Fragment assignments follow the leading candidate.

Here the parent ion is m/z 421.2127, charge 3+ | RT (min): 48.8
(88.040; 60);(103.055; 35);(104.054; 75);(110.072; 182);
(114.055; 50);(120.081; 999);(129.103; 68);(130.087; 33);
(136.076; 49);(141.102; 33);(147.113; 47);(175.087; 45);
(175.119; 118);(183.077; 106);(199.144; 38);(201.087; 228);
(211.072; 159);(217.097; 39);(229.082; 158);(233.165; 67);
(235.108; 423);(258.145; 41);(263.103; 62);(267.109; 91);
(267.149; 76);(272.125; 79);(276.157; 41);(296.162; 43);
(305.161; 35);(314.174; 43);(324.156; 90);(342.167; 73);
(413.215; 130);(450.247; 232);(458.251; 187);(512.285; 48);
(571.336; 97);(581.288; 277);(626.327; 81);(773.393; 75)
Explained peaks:
147.113	y(1) +K
276.157	y(2) +E
413.215	y(3) +H
512.285	y(4) +V
626.327	y(5) +N
773.393	y(6) +F
229.082	b(2) +(+26)-DS
342.167	b(3) +L
129.103	y(1)-H2O
130.087	y(1)-NH3
258.145	y(2)-H2O
211.072	b(2)-H2O
324.156	b(3)-H2O
114.055	a(1)
201.087	a(2)
314.174	a(3)
267.109	internal HE
88.040	imm D
110.072	imm H
120.081	imm F
Suggested sequence: (+26)-DSLFFNVHEK, probability 0.85
Calculated monoisotopic mass: 1260.6139 Da; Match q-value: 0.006; Measured neutral mass: 1260.616 Da; Order not fixed by the main ion series: D1-S2

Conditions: Proteolytic enzyme: trypsin. The technique used to fragment the peptides was HCD.